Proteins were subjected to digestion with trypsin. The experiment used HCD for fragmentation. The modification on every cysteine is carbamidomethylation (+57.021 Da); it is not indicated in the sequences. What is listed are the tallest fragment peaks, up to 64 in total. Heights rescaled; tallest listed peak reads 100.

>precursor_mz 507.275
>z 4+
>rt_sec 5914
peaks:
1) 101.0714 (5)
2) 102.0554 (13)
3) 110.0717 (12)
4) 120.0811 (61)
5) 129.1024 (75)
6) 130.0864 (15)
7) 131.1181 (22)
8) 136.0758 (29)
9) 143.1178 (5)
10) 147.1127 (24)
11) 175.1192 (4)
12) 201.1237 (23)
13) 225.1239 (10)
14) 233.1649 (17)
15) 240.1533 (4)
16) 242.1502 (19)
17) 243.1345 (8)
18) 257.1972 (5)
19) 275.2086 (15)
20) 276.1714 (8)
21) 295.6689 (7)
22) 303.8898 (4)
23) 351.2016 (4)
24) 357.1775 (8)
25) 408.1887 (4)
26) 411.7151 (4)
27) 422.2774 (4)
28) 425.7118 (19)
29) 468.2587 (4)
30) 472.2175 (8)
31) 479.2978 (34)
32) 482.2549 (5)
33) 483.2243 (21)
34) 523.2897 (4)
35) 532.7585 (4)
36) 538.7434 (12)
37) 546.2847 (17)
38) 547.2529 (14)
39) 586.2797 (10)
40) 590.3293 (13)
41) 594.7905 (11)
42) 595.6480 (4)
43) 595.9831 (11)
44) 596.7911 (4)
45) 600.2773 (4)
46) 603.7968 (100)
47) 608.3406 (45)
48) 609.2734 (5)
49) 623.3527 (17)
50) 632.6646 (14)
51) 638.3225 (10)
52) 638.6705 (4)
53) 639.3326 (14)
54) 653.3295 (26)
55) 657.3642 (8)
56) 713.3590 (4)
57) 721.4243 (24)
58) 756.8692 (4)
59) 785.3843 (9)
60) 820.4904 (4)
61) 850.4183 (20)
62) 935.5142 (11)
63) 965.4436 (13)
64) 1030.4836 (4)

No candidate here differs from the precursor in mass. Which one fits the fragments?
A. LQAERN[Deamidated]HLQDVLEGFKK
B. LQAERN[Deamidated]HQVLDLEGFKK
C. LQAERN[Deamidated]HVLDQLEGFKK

LQAERN[Deamidated]HLQDVLEGFKK, listed as A. b and y ion matches: 21 for A, 16 for B and 16 for C.

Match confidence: very likely, 90%
Alternative assignments: LQ[Deamidated]AERNHLQDVLEGFKK - long shot, 10%
Ion assignments under the best match:
mz,ion
101.0714,imm(Q)
102.0554,imm(E)
110.0717,imm(H)
120.0811,imm(F)
129.1024,y1-H2O
130.0864,y1-NH3
147.1127,y1
225.1239,b2-NH3
240.1533,y4++
242.1502,b2
243.1345,internal LE
257.1972,y2-H2O
275.2086,y2
276.1714,internal FK
295.6689,y5-H2O++
357.1775,b6++
422.2774,y3
425.7118,b7++
468.2587,y8++
472.2175,internal AERN[Deamidated]
479.2978,y4
482.2549,b8++
523.2897,y9-H2O++
546.2847,b9++
590.3293,y5-H2O
594.7905,b10-H2O++
595.6480,y15+++
603.7968,b10++
608.3406,y5
653.3295,b11++
657.3642,y11++
713.3590,b6
721.4243,y6
820.4904,y7
850.4183,b7
935.5142,y8